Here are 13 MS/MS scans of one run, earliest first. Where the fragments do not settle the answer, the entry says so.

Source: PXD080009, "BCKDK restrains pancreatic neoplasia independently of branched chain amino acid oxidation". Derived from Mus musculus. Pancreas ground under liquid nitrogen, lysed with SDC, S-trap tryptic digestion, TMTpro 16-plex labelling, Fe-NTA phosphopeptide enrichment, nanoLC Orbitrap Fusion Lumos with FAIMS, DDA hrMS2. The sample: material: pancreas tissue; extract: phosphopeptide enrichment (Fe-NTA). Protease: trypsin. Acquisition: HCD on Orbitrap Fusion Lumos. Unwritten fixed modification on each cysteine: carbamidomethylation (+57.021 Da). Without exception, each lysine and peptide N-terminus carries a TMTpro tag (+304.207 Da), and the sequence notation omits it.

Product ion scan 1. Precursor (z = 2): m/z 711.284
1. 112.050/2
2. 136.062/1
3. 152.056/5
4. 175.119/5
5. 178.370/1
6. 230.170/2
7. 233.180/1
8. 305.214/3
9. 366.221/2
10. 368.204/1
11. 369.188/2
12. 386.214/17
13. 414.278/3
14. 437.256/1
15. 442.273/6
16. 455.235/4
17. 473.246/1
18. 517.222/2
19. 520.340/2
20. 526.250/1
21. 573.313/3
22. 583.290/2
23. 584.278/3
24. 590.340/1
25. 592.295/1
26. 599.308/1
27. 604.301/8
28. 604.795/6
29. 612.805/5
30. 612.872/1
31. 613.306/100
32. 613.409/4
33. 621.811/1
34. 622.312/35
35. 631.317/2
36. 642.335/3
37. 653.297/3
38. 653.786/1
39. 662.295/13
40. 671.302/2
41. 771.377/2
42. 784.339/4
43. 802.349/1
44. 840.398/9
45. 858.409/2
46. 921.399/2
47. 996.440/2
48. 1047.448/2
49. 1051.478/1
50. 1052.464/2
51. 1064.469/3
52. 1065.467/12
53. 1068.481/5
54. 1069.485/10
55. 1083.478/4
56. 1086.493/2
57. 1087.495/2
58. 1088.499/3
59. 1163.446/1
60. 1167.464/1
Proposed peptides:
  HMS[+79.9663]ES[+79.9663]PNR (prob. 99%)
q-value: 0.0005
Peak assignments: y1 = 175.119 | cleaved tag = 305.214 | y3-H2O = 368.204 | y3-NH3 = 369.188 | y3 = 386.214 | a1 = 414.278 | b1 = 442.273 | y4-H3PO4 = 455.235 | b2 = 573.313 | y5-H3PO4 = 584.278 | b3-H3PO4 = 642.335 | precursor-H3PO4²⁺ = 662.295 | b4-H3PO4 = 771.377

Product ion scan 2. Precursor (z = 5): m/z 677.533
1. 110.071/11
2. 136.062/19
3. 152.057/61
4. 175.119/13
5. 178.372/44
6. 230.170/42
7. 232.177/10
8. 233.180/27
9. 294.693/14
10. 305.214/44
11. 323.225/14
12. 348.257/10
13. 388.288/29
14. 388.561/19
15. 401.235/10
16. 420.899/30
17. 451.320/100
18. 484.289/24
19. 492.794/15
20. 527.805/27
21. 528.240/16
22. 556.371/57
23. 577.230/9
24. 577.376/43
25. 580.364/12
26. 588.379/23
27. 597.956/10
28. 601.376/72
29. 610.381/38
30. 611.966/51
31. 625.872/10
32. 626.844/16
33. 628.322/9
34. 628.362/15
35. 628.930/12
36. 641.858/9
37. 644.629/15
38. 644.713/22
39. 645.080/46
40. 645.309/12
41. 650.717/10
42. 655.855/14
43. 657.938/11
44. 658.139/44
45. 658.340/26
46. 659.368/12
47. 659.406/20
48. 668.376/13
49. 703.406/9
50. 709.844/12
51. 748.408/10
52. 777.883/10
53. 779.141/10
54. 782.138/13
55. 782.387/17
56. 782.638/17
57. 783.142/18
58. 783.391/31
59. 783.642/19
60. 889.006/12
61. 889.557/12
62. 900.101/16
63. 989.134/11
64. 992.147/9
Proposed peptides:
  KDDSHS[+79.9663]AEDSEDEKDDHK (prob. 65%)
  KDDSHSAEDS[+79.9663]EDEKDDHK (prob. 20%)
  something unlisted (prob. 15%)
Too few site-determining ions to place the modification firmly.
Peak assignments for the leading candidate: H immonium = 110.071 | y2²⁺ = 294.693 | cleaved tag = 305.214 | y1 = 451.320 | b3²⁺ = 484.289 | b4²⁺ = 527.805 | y2 = 588.379 | y5²⁺ = 625.872 | precursor-H3PO4⁵⁺ = 657.938 | y3 = 703.406

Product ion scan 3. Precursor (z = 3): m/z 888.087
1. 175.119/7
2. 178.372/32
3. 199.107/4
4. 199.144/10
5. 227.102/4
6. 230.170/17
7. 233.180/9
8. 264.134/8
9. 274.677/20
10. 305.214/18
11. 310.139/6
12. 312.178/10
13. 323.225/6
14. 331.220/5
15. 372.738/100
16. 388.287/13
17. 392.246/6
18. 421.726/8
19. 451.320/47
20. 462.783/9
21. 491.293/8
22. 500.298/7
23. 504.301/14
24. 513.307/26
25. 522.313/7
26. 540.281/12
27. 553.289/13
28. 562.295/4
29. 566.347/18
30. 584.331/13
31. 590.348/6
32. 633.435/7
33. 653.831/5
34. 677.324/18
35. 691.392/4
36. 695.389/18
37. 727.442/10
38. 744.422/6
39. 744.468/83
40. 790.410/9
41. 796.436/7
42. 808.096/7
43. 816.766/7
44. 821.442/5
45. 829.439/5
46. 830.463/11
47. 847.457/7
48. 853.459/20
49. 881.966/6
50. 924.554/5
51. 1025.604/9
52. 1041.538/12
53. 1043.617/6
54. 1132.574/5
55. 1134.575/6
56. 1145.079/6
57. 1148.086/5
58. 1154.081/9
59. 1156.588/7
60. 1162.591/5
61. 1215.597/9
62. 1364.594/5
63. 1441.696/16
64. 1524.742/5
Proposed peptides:
  SRLT[+79.9663]PTT[+79.9663]PESSSTGTEDK (prob. 65%)
  SRLT[+79.9663]PTTPESS[+79.9663]STGTEDK (prob. 15%)
  SRLT[+79.9663]PT[+79.9663]TPESSSTGTEDK (prob. 10%)
  SRLT[+79.9663]PTTPES[+79.9663]SSTGTEDK (prob. 10%)
Too few site-determining ions to place the modification firmly.
Peak assignments for the leading candidate: internal-PT = 199.107 | internal-PE = 227.102 | b2²⁺ = 274.677 | cleaved tag = 305.214 | b3²⁺ = 331.220 | b4-H3PO4²⁺ = 372.738 | b1 = 392.246 | b4²⁺ = 421.726 | y1 = 451.320 | b7-H3PO4²⁺ = 562.295 | y2 = 566.347 | a3 = 633.435 | y3 = 695.389 | b4-H3PO4 = 744.468 | y4 = 796.436 | y5 = 853.459 | y7 = 1041.538 | y9 = 1215.597 | y11 = 1441.696 | y12-H3PO4 = 1524.742

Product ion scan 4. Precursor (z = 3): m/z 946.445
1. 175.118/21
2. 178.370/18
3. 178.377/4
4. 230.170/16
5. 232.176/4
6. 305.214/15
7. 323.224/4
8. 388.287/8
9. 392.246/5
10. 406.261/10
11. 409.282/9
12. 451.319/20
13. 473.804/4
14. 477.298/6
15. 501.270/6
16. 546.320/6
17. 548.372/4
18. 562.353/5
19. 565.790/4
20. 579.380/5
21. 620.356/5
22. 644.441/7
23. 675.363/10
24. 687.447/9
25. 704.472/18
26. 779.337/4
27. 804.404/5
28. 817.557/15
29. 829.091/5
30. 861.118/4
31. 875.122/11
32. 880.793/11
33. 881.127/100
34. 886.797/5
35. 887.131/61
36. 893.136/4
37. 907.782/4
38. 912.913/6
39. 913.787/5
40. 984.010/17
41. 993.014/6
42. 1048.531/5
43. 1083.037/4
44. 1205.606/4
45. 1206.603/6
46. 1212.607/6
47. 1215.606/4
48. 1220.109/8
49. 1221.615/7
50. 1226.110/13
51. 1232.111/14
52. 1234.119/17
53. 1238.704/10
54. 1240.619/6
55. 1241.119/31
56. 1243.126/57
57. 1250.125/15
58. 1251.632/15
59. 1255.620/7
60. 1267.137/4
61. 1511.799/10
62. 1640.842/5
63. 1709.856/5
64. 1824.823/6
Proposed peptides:
  TAS[+79.9663]ETRS[+79.9663]EGSEYEEIPKR (prob. 80%)
  TAS[+79.9663]ET[+79.9663]RSEGSEYEEIPKR (prob. 10%)
  TAS[+79.9663]ETRSEGS[+79.9663]EYEEIPKR (prob. 5%)
Too few site-determining ions to place the modification firmly.
Peak assignments for the leading candidate: y1 = 175.118 | cleaved tag = 305.214 | b1 = 406.261 | y4²⁺ = 409.282 | y5²⁺ = 473.804 | b2 = 477.298 | b3-H3PO4 = 546.320 | b4-H3PO4 = 675.363 | y3-NH3 = 687.447 | y3 = 704.472 | y4 = 817.557 | precursor-H3PO4³⁺ = 913.787 | y14-H3PO4²⁺ = 984.010 | y15-H3PO4²⁺ = 1048.531 | y7 = 1238.704 | y10 = 1511.799 | y11 = 1640.842 | y12-H3PO4 = 1709.856

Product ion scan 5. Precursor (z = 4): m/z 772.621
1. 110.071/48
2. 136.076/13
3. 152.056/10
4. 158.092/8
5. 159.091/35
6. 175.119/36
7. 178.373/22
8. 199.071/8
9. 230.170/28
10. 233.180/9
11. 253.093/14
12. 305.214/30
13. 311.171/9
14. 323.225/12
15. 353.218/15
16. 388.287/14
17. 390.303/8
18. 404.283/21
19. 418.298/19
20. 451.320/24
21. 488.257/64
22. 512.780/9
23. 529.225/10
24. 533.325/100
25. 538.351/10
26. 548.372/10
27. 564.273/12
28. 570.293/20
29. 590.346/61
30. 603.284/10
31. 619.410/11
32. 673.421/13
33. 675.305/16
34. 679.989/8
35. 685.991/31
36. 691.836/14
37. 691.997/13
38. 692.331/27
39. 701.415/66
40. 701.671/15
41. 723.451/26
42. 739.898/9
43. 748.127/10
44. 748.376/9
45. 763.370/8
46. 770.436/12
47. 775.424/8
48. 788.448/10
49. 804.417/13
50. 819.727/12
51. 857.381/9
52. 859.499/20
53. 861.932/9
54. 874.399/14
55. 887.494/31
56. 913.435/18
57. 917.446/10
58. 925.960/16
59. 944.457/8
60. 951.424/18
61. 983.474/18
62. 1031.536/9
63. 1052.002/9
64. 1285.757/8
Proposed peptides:
  VEPAWHDQDETSSVKS[+79.9663]DGAGGAR (prob. 30%)
  VEPAWHDQDETSS[+79.9663]VKSDGAGGAR (prob. 30%)
  VEPAWHDQDETS[+79.9663]SVKSDGAGGAR (prob. 25%)
  VEPAWHDQDET[+79.9663]SSVKSDGAGGAR (prob. 15%)
Too few site-determining ions to place the modification firmly.
Peak assignments for the leading candidate: H immonium = 110.071 | y1-NH3 = 158.092 | W immonium = 159.091 | y1 = 175.119 | internal-HD = 253.093 | cleaved tag = 305.214 | b1 = 404.283 | y6 = 488.257 | b6²⁺ = 512.780 | b2 = 533.325 | b7²⁺ = 570.293 | y7 = 603.284 | internal-SVK = 619.410 | a4 = 673.421 | b9²⁺ = 691.836 | b4 = 701.415 | y13-H3PO4²⁺ = 739.898 | precursor-H3PO4⁴⁺ = 748.127 | precursor-H3PO4⁴⁺ 13C = 748.376 | y14-H3PO4²⁺ = 804.417 | a5 = 859.499 | y15-H3PO4²⁺ = 861.932 | b5 = 887.494 | y16-H3PO4²⁺ = 925.960 | y17-H3PO4²⁺ = 983.474 | y18-H3PO4²⁺ = 1052.002

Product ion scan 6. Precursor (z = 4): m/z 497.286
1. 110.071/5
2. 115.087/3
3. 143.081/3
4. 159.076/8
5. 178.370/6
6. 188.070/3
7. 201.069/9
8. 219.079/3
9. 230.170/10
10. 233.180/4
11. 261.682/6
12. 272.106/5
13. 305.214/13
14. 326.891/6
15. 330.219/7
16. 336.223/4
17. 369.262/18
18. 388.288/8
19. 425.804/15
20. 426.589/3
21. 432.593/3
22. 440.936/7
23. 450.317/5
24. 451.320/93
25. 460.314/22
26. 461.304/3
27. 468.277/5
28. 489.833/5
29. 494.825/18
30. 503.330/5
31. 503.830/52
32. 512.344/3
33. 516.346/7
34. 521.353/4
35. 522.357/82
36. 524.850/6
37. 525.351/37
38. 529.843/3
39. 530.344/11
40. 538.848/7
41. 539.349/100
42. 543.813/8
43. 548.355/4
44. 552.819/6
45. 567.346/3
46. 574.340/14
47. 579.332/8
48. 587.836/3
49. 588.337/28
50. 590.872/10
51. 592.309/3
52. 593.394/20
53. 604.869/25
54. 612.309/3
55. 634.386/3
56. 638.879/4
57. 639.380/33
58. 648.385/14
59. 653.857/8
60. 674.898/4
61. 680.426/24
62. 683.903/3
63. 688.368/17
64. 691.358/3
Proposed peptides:
  KLS[+79.9663]SAMSAAK (prob. 90%)
  KLSS[+79.9663]AMSAAK (prob. 10%)
Too few site-determining ions to place the modification firmly.
Peak assignments for the leading candidate: internal-AA-CO = 115.087 | internal-AA = 143.081 | internal-SA = 159.076 | internal-MS-H2O = 201.069 | internal-MS = 219.079 | y2²⁺ = 261.682 | cleaved tag = 305.214 | b1²⁺ = 369.262 | b2²⁺ = 425.804 | y1 = 451.320 | b3-H3PO4²⁺ = 460.314 | b4-H3PO4²⁺ = 503.830 | y2 = 522.357 | b5-H3PO4²⁺ = 539.349 | b4-H2O²⁺ = 543.813 | b4²⁺ = 552.819 | b5-H2O²⁺ = 579.332 | b5²⁺ = 588.337 | y3 = 593.394 | b6-H3PO4²⁺ = 604.869 | b7-H3PO4²⁺ = 648.385 | b6²⁺ = 653.857 | y4 = 680.426 | b8-H3PO4²⁺ = 683.903 | b7-H2O²⁺ = 688.368

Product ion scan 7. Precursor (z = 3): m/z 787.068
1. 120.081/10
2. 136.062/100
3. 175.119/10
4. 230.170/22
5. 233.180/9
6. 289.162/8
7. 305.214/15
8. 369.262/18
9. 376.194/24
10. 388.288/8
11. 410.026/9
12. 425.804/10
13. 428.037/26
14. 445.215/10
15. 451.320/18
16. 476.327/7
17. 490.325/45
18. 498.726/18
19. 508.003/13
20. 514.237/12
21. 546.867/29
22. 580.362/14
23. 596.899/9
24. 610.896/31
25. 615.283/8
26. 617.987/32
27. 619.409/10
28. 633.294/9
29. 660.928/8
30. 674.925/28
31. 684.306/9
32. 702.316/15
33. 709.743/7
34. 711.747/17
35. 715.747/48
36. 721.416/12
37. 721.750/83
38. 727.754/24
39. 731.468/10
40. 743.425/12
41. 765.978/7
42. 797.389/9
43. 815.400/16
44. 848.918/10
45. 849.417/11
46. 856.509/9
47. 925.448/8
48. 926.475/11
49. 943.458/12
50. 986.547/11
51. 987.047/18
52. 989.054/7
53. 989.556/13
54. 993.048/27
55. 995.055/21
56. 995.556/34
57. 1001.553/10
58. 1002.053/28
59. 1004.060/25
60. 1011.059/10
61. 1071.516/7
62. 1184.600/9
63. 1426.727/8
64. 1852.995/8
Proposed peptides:
  KLELQQLS[+79.9663]TSS[+79.9663]SGGR (prob. 85%)
  KLELQQLS[+79.9663]TS[+79.9663]SSGGR (prob. 5%)
Too few site-determining ions to place the modification firmly.
Peak assignments for the leading candidate: y1 = 175.119 | y3 = 289.162 | cleaved tag = 305.214 | b1²⁺ = 369.262 | y4 = 376.194 | b2²⁺ = 425.804 | y5-H3PO4 = 445.215 | b3²⁺ = 490.325 | b4²⁺ = 546.867 | b5²⁺ = 610.896 | y7-H3PO4 = 633.294 | b6²⁺ = 674.925 | b7²⁺ = 731.468 | b8-H3PO4²⁺ = 765.978

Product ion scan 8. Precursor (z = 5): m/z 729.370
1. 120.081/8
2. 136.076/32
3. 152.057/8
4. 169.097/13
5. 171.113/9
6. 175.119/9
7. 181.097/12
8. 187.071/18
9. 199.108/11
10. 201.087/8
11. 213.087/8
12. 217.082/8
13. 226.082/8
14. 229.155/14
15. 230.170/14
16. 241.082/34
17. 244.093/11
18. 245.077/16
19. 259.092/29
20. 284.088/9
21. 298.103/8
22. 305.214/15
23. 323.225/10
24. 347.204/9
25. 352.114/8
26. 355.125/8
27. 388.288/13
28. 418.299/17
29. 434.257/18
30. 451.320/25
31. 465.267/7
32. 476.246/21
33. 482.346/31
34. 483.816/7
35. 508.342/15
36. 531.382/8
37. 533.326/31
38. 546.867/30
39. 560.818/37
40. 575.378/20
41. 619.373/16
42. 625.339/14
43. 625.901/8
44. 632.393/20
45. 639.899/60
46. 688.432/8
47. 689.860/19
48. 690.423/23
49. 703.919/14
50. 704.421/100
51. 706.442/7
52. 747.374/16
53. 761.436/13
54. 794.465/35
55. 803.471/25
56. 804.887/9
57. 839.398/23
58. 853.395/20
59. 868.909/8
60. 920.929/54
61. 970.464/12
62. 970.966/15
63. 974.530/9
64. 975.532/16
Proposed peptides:
  LLKEGEEPTVYS[+79.9663]DDEEPKDETAR (prob. 98%)
Peak assignments: Y immonium = 136.076 | internal-PT-CO = 171.113 | y1 = 175.119 | internal-PT-H2O = 181.097 | internal-EG = 187.071 | internal-PT = 199.108 | internal-DE-CO = 217.082 | internal-EE-H2O = 241.082 | internal-DE = 245.077 | internal-EE = 259.092 | cleaved tag = 305.214 | y3 = 347.204 | b1 = 418.299 | y4 = 476.246 | b3²⁺ = 482.346 | b2 = 531.382 | b4²⁺ = 546.867 | y7²⁺ = 560.818 | b5²⁺ = 575.378 | internal-KEG = 619.373 | y8²⁺ = 625.339 | b6²⁺ = 639.899 | y9²⁺ = 689.860 | b7²⁺ = 704.421 | y10²⁺ = 747.374 | b9-H2O²⁺ = 794.465 | b9²⁺ = 803.471 | y11²⁺ = 804.887 | y12-H3PO4²⁺ = 839.398 | y13-H3PO4²⁺ = 920.929 | y14-H3PO4²⁺ = 970.464 | y14-H3PO4²⁺ 13C = 970.966

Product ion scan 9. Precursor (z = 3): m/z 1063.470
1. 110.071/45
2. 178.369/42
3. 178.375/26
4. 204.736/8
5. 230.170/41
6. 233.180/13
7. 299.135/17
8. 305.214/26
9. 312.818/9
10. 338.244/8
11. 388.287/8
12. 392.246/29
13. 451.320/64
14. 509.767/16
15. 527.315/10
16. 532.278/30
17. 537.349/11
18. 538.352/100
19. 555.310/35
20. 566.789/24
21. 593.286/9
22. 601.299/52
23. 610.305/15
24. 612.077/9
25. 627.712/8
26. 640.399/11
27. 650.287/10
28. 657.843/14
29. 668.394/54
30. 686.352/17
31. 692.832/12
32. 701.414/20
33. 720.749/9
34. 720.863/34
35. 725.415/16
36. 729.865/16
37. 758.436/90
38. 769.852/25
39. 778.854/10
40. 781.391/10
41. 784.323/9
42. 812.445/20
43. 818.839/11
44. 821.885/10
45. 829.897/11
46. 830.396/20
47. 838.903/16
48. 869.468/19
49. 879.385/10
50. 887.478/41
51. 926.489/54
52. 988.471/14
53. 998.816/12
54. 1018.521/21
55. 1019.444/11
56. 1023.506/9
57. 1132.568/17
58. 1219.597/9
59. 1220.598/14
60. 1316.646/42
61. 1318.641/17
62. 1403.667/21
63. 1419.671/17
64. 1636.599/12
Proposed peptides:
  SYIGSNHS[+79.9663]S[+79.9663]LGSMSPSNMEGYSK (prob. 95%)
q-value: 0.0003
Peak assignments: H immonium = 110.071 | internal-PSN = 299.135 | cleaved tag = 305.214 | b1 = 392.246 | y1 = 451.320 | y6²⁺ = 509.767 | a2 = 527.315 | b7²⁺ = 532.278 | y2 = 538.352 | b2 = 555.310 | y7²⁺ = 566.789 | y8-H2O²⁺ = 601.299 | y8²⁺ = 610.305 | a3 = 640.399 | b9-H3PO4²⁺ = 650.287 | b3 = 668.394 | y3 = 701.414 | b4 = 725.415 | y4 = 758.436 | b12-H3PO4²⁺ = 778.854 | b11²⁺ = 784.323 | b5 = 812.445 | b12-H2O²⁺ = 818.839 | y5-H2O = 869.468 | y5 = 887.478 | b6 = 926.489 | y6 = 1018.521 | y7 = 1132.568 | y8 = 1219.597 | y9 = 1316.646 | y10 = 1403.667

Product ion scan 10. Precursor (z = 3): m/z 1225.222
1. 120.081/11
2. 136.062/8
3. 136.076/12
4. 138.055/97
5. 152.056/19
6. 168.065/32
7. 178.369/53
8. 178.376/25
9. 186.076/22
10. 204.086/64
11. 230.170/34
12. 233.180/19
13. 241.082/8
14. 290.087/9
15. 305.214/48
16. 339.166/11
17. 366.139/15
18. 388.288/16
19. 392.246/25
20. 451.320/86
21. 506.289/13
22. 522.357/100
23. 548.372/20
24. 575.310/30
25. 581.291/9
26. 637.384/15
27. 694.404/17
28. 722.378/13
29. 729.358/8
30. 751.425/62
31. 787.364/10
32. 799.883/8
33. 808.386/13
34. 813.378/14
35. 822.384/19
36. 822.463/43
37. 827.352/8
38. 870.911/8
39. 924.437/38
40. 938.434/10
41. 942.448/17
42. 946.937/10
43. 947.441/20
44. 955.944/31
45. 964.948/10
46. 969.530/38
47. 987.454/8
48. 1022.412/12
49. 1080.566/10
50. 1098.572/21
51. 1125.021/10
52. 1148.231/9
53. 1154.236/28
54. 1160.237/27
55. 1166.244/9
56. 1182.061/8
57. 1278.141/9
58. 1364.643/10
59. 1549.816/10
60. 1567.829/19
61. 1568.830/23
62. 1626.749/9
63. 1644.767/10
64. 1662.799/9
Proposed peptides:
  SNS[+79.9663]FSDEREFSAPST[+79.9663]PTGTLEFAGGDAK (prob. 35%)
  SNS[+79.9663]FSDEREFSAPSTPT[+79.9663]GTLEFAGGDAK (prob. 15%)
  SNS[+79.9663]FSDEREFSAPS[+79.9663]TPTGTLEFAGGDAK (prob. 15%)
  SNS[+79.9663]FSDEREFSAPSTPTGT[+79.9663]LEFAGGDAK (prob. 15%)
  something unlisted (prob. 20%)
Too few site-determining ions to place the modification firmly.
Peak assignments for the leading candidate: F immonium = 120.081 | cleaved tag = 305.214 | b1 = 392.246 | y1 = 451.320 | b2 = 506.289 | y2 = 522.357 | b3-H3PO4 = 575.310 | y3 = 637.384 | y4 = 694.404 | b4-H3PO4 = 722.378 | y5 = 751.425 | b12-H3PO4²⁺ = 822.384 | y6 = 822.463 | b13-H3PO4²⁺ = 870.911 | b6-H3PO4 = 924.437 | y7 = 969.530 | b6 = 1022.412 | y8-H2O = 1080.566 | y8 = 1098.572 | y13-H2O = 1549.816 | y13 = 1567.829 | y13 13C = 1568.830

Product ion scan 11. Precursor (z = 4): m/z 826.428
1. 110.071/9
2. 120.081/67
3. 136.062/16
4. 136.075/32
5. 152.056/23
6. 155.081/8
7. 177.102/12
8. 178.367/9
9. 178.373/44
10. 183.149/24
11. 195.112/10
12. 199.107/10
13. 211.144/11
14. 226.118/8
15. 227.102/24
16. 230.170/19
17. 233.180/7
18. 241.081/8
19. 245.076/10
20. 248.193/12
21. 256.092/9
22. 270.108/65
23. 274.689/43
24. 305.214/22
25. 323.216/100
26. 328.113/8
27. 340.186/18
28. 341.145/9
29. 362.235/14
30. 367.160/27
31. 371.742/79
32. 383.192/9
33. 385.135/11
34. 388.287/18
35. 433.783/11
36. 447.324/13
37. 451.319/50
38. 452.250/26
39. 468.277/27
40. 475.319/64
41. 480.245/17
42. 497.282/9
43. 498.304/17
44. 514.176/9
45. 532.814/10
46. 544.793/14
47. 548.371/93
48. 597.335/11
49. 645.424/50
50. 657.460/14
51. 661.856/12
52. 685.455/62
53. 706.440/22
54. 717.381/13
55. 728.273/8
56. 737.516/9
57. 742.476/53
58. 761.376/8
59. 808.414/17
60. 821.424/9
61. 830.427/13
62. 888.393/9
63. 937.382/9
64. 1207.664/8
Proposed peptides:
  GIPLPT[+79.9663]GDTS[+79.9663]PEPELLPGDPLPPPK (prob. 50%)
  GIPLPTGDT[+79.9663]S[+79.9663]PEPELLPGDPLPPPK (prob. 30%)
  GIPLPT[+79.9663]GDT[+79.9663]SPEPELLPGDPLPPPK (prob. 5%)
Too few site-determining ions to place the modification firmly.
Peak assignments for the leading candidate: internal-PG = 155.081 | internal-IP-CO = 183.149 | internal-PP = 195.112 | internal-PE-CO = 199.107 | internal-IP = 211.144 | internal-PE = 227.102 | internal-PGD = 270.108 | y2²⁺ = 274.689 | cleaved tag = 305.214 | y3²⁺ = 323.216 | internal-PEL = 340.186 | b1 = 362.235 | internal-PGDP = 367.160 | y4²⁺ = 371.742 | internal-LPGD = 383.192 | a2 = 447.324 | y1 = 451.319 | b2 = 475.319 | internal-PGDPL = 480.245 | y2 = 548.371 | y3 = 645.424 | a4 = 657.460 | b4 = 685.455 | y4 = 742.476

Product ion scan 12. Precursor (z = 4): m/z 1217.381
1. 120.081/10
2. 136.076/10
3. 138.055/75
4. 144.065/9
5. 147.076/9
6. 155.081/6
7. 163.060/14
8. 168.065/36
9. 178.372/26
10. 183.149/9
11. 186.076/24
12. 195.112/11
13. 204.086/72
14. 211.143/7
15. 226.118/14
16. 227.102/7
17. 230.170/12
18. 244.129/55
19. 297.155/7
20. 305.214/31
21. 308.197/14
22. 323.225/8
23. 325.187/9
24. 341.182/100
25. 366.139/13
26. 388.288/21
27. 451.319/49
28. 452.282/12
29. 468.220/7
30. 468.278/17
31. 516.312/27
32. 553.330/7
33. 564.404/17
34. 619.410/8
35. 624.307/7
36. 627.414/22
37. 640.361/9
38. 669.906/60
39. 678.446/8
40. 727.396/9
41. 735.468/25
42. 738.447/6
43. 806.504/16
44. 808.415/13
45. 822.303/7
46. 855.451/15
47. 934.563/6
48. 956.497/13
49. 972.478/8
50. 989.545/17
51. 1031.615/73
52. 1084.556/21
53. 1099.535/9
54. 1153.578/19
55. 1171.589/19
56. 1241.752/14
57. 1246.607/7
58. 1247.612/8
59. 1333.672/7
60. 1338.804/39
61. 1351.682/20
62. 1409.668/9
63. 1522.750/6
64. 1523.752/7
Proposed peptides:
  FTSSQTQSPT[+79.9663]PPKPPS[+79.9663]PSFELGLSNFPPLPGAAGNLK (prob. 60%)
  FTSSQTQSPT[+79.9663]PPKPPSPS[+79.9663]FELGLSNFPPLPGAAGNLK (prob. 15%)
  FTSSQTQSPT[+79.9663]PPKPPSPSFELGLS[+79.9663]NFPPLPGAAGNLK (prob. 15%)
  FTSSQTQS[+79.9663]PTPPKPPS[+79.9663]PSFELGLSNFPPLPGAAGNLK (prob. 5%)
Too few site-determining ions to place the modification firmly.
Peak assignments for the leading candidate: F immonium = 120.081 | internal-PG = 155.081 | internal-PL-CO = 183.149 | internal-PP = 195.112 | internal-PL = 211.143 | internal-PGA = 226.118 | internal-PGAA = 297.155 | cleaved tag = 305.214 | internal-PPL = 308.197 | y1 = 451.319 | b1 = 452.282 | internal-PGAAGN = 468.220 | y8²⁺ = 516.312 | b2 = 553.330 | y2 = 564.404 | internal-PPK = 627.414 | b3 = 640.361 | y11²⁺ = 669.906 | y3 = 678.446 | b4 = 727.396 | y4 = 735.468 | y5 = 806.504 | b5 = 855.451 | y7 = 934.563 | b6 = 956.497 | b13-H3PO4²⁺ = 989.545 | y8 = 1031.615 | b7 = 1084.556 | b8-H2O = 1153.578 | b8 = 1171.589 | y10 = 1241.752 | y11 = 1338.804 | b10-H3PO4 = 1351.682

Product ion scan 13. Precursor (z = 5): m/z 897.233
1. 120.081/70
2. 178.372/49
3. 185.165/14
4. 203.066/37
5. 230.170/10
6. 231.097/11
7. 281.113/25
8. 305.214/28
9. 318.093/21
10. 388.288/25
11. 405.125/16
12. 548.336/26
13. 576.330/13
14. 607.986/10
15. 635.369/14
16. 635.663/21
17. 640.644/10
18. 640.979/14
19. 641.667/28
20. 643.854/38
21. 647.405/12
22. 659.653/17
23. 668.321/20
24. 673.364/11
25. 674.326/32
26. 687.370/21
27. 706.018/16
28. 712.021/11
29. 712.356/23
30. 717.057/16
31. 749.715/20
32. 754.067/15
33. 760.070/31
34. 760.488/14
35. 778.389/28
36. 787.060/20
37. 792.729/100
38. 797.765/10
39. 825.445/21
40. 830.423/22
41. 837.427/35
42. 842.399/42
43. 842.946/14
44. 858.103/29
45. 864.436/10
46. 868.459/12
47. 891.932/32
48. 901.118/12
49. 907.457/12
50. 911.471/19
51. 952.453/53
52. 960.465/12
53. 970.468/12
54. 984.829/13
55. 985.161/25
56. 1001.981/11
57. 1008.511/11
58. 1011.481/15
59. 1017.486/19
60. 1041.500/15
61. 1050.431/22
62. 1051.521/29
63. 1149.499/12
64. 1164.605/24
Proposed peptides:
  GEATDLLRGS[+79.9663]SPDVHTLLEITEESDAVLVDKSDS[+79.9663]D (prob. 70%)
  GEATDLLRGSS[+79.9663]PDVHTLLEITEESDAVLVDKSDS[+79.9663]D (prob. 25%)
Too few site-determining ions to place the modification firmly.
Peak assignments for the leading candidate: y2-H3PO4 = 203.066 | internal-TE = 231.097 | cleaved tag = 305.214 | y3-H3PO4 = 318.093 | y4-H3PO4 = 405.125 | internal-DK = 548.336 | internal-DKS = 635.369 | b15³⁺ = 640.644 | b15³⁺ 13C = 640.979 | b10-H3PO4²⁺ = 643.854 | internal-VDK = 647.405 | b16³⁺ = 674.326 | b11-H3PO4²⁺ = 687.370 | b17³⁺ = 712.021 | b17³⁺ 13C = 712.356 | b18³⁺ = 749.715 | internal-LVDK = 760.488 | b5 = 778.389 | b19³⁺ = 792.729 | b20³⁺ = 830.423 | y5-H3PO4 = 837.427 | b13²⁺ = 842.399 | b14-H3PO4²⁺ = 842.946 | b14²⁺ = 891.932 | b15-H3PO4²⁺ = 911.471 | y6-H3PO4 = 952.453 | b15²⁺ = 960.465 | b16-H2O²⁺ = 1001.981 | b25³⁺ = 1017.486 | y6 = 1050.431 | y7-H3PO4 = 1051.521 | y7 = 1149.499 | y8-H3PO4 = 1164.605